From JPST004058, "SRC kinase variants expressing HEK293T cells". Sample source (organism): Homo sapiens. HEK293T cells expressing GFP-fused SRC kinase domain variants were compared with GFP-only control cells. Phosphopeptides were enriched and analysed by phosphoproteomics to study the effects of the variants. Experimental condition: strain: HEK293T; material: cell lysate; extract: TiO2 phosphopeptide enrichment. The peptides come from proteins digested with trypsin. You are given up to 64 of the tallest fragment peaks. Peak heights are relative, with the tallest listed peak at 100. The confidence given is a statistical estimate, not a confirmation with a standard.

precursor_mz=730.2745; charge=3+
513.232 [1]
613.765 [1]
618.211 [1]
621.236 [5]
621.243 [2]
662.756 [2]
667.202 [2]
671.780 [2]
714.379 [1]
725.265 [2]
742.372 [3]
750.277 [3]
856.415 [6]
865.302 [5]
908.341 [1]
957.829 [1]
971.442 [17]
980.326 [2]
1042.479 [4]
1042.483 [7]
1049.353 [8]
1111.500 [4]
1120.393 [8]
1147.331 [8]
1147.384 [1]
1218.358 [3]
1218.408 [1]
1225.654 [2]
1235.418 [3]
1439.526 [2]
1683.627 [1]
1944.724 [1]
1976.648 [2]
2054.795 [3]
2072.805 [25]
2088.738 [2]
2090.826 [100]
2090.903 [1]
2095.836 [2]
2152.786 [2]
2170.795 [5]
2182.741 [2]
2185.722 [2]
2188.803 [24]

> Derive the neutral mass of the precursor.
The expression (m/z − 1.00728) × 3 evaluates to 2187.802 Da.

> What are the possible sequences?
* LVREDENDAS(ph)DDEDDDEK [0.99]

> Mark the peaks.
513.232 -> b9-NH3++; 613.765 -> b11-H3PO4++; 618.211 -> y11-H3PO4++; 621.236 -> y5; 662.756 -> b11++; 667.202 -> y11++; 714.379 -> a6; 742.372 -> b6; 750.277 -> y6; 856.415 -> b7; 865.302 -> y7; 908.341 -> b16-H3PO4++; 971.442 -> b8; 980.326 -> y8; 1042.479 -> b9; 1049.353 -> y9-H3PO4; 1111.500 -> b10-H3PO4; 1120.393 -> y10-H3PO4; 1147.331 -> y9; 1218.358 -> y10; 1235.418 -> y11-H3PO4; 1439.526 -> b12; 1944.724 -> b17-H3PO4; 1976.648 -> y16; 2188.803 -> parent

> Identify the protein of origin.
PAX3- and PAX7-binding protein 1 (PAXBP1, Q9Y5B6), residues 253 to 270.

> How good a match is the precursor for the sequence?
The computed m/z is 730.2728; the error is therefore +2.4 ppm.